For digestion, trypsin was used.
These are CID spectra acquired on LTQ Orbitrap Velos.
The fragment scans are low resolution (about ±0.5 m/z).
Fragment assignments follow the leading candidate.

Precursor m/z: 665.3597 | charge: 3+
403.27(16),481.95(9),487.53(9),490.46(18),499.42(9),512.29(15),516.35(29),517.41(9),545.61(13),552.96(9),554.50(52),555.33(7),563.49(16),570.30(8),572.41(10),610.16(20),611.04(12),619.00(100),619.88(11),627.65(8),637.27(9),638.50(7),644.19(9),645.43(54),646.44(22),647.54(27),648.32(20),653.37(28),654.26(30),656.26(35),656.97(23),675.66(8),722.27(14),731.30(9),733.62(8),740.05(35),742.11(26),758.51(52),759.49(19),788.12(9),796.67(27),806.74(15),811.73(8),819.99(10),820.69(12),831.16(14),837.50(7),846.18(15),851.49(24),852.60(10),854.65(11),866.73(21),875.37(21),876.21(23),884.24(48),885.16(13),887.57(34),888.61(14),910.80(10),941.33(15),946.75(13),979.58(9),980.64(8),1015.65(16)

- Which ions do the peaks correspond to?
  y(3) at 403.27, y(4) at 516.35, y(5) at 645.43, y(6) at 758.51, y(7) at 887.57, y(8) at 1015.65, y(9)^2 at 572.41, y(12)^2 at 742.11, y(13)^2 at 819.99, y(14)^2 at 884.24, y(15)^2 at 941.33, b(4) at 512.29, b(7) at 851.49, b(8) at 979.58, b(8)^2 at 490.46, b(9)^2 at 554.50, b(10)^2 at 619.00, b(11)^2 at 675.66, b(12)^2 at 740.05, b(13)^2 at 796.67, b(14)^2 at 846.18, b(15)^2 at 910.80, y(4) M+1 at 517.41, y(5) M+1 at 646.44, y(6) M+1 at 759.49, b(7) M+1 at 852.60, y(7) M+1 at 888.61

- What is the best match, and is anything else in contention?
    LNQRPLEQQEIELVER - 0.99

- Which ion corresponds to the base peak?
  m/z 619.00 represents b(10)^2, namely the first 10 residues (LNQRPLEQQE), charge 2+.

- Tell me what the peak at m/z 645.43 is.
  It is y(5) at m/z 645.43: the last 5 residues (ELVER), charge 1+.

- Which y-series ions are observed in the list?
  y3, y4, y5, y6, y7, y8, y9, y12, y13, y14 and y15.